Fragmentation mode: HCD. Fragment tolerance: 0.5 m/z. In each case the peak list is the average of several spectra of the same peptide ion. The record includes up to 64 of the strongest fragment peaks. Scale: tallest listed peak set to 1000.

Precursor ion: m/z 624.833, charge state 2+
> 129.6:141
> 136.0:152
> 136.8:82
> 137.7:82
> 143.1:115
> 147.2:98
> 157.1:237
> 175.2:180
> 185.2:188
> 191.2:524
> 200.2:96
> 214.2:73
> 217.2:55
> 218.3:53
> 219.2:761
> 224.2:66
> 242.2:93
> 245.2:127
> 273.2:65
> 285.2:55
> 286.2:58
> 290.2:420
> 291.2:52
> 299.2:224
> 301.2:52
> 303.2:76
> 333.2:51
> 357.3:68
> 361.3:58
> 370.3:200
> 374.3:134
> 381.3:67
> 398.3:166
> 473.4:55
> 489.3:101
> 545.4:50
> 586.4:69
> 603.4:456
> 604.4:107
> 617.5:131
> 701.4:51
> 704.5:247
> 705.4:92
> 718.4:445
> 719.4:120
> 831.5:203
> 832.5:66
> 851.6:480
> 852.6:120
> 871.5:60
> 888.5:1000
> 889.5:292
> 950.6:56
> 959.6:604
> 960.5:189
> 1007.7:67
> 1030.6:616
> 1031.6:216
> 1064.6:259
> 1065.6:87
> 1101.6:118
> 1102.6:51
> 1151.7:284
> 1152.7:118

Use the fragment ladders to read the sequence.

The precursor appears at m/z 624.833 with charge 2+; its neutral mass is 1247.651 Da.

Series: y; read from: C-terminus; start: water plus a proton (19.018):
y1 147.2: +128.2 = K/Q
y3 374.3: +227.1 = a mass that would fit A + R, or K/Q + V, or L/I + N
y4 473.4: +99.1 = V
y6 617.5: +144.1 = a mass that would fit G + S
y7 704.5: +87.0 = S
y8 851.6: +147.1 = F
y9 950.6: +99.0 = V
y10 1007.7: +57.1 = G
y11 1064.6: +56.9 = G
y12 1151.7: +87.1 = S
Step from the final y ion to the whole peptide (MH+): 97.0 = P

Reading the b ions from the N-terminus, with a proton (1.007) as the start:
b2 185.2: +184.2 = a mass that would fit A + L/I, or P + S
b3 242.2: +57.0 = G
b4 299.2: +57.0 = G
b5 398.3: +99.1 = V
b6 545.4: +147.1 = F
b ion 1102.6: +557.2 = a stretch of undetermined residues
Difference between MH+ less water and the last b ion: 128.0 = K/Q

The steps fix PSGGVFS<gap 144.1>V<gap 227.1>(K/Q), where a mass stands for residues that they leave open.

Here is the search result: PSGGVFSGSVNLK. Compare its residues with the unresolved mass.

- GS: calculated 144.053, observed 144.1
- NL: calculated 227.127, observed 227.1
Total: 1247.651 Da calculated, 1247.651 Da from the precursor.

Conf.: near certain, 99%
Identified fragments: 147.2 is y1 +K; 374.3 is y3 +NL; 473.4 is y4 +V; 617.5 is y6 +GS; 704.5 is y7 +S; 851.6 is y8 +F; 950.6 is y9 +V; 1007.7 is y10 +G; 1064.6 is y11 +G; 1151.7 is y12 +S; 185.2 is b2 +PS; 242.2 is b3 +G; 299.2 is b4 +G; 398.3 is b5 +V; 545.4 is b6 +F; 1102.6 is b12; 357.3 is y3-NH3; 224.2 is b3-H2O; 381.3 is b5-NH3; 157.1 is a2; 214.2 is a3; 370.3 is a5; 705.4 is y7 M+1; 852.6 is y8 M+1; 1065.6 is y11 M+1; 1152.7 is y12 M+1